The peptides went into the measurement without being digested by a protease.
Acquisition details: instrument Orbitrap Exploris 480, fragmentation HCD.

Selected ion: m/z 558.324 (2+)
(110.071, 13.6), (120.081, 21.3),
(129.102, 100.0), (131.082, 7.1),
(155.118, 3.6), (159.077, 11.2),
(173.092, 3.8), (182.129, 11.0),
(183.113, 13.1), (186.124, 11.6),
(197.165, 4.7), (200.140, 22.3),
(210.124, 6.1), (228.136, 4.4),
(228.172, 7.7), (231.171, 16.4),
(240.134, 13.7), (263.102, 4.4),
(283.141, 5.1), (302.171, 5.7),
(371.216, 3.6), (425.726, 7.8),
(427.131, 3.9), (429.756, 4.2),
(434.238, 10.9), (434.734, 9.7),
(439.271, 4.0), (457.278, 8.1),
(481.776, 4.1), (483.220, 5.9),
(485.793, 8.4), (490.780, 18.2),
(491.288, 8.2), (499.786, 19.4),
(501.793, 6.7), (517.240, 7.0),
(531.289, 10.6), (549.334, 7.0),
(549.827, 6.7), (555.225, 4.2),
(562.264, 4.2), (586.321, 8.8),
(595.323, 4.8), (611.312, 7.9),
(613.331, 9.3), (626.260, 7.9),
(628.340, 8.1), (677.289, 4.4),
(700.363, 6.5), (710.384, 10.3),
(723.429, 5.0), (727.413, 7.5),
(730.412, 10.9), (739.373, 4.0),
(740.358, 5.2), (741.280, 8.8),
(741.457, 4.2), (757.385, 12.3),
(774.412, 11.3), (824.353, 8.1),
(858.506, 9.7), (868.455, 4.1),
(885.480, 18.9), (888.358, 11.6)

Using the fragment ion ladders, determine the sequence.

Charge 2+ and m/z 558.324 put the neutral mass of the precursor at 1114.633 Da.

Starting from water plus a proton (19.018), the y series reads from the C-terminus:
y2 231.171: +212.153 = a gap that may be L/I + V (this step gives no order)
y? 730.412: +499.241 = an unassigned stretch
y? 858.506: +128.094 = K
The whole peptide (MH+) lies 257.13 above the last y ion, matching a gap that may be A + W, or E + K, or R + T (this step gives no order)

Here is the b series, read from the N-terminus and starting from a proton (1.007):
b2 159.077: +158.070 = a gap that may be A + S, or G + T (this step gives no order)
b? 457.278: +298.201 = an unassigned stretch
b? 586.321: +129.043 = E
b? 700.363: +114.042 = N
b? 757.385: +57.022 = G
b? 885.480: +128.095 = K
Going from the last b ion to the whole peptide (MH+ minus water): 212.15 = a gap that may be L/I + V (this step gives no order)

Across the two ladders, b 159.077 to the complement of y 858.506: 99.06 = V
Across the two ladders, b 457.278 to the complement of y 730.412: 71.04 = A

So far the sequence reads <gap 158.070>VKAENGK<gap 212.153>, with masses in place of the unread parts.

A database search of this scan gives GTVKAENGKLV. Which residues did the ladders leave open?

The gap of 158.070 is GT, calculated 158.069.
The gap of 212.153 is LV, calculated 212.152.
Calculated mass 1114.635 Da; observed 1114.633 Da.

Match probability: 0.99
Peaks accounted for:
a2 131.082
b2 159.077
y2 231.171
b3-H2O 240.134
y8²⁺ 429.756
b9-H2O²⁺ 434.238
b9-NH3²⁺ 434.734
b5-H2O 439.271
b5 457.278
b10-H2O²⁺ 490.780
b10²⁺ 499.786
b6 586.321
b7 700.363
y7 730.412
b8-H2O 739.373
b8-NH3 740.358
b8 757.385
y8 858.506
b9-NH3 868.455
b9 885.480